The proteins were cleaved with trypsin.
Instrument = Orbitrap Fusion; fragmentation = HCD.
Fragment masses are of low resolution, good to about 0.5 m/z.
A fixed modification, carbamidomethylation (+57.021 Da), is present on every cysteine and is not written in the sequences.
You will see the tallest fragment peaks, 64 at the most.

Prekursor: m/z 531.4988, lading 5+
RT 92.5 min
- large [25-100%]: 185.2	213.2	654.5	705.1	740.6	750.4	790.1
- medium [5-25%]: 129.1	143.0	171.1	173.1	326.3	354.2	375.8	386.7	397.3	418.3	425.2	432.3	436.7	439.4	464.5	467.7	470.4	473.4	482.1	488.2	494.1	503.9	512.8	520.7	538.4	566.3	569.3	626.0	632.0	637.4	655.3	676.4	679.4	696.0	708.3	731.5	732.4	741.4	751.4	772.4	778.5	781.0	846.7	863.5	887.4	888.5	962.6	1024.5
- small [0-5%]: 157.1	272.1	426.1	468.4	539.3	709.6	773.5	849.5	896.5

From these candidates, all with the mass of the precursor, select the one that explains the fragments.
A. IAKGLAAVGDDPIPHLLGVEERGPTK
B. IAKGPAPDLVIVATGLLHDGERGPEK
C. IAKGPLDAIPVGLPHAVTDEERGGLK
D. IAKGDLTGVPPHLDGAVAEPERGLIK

B, i.e. IAKGPAPDLVIVATGLLHDGERGPEK. In terms of matched b and y ions, the counts are 7 for A, 26 for B, 12 for C and 5 for D.

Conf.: 99%
Ion assignments: {"y1-H2O": 129.1, "b2": 185.2, "b8++": 375.8, "y7++": 386.7, "b9++": 432.3, "y13+++": 470.4, "y9++": 512.8, "b6": 538.4, "b6 iso1": 539.3, "y5-NH3 or y10++": 569.3, "y11++": 626.0, "y12++": 654.5, "y13++": 705.1, "y14-H2O++": 731.5, "y14++": 740.6, "b8": 750.4, "b8 iso1": 751.4, "y7": 772.4, "y7 iso1": 773.5, "y15-H2O++ or y23+++": 781.0, "y15++": 790.1, "y16++": 846.7, "b9": 863.5, "y8": 887.4, "y8 iso1": 888.5, "b10": 962.6, "y9": 1024.5}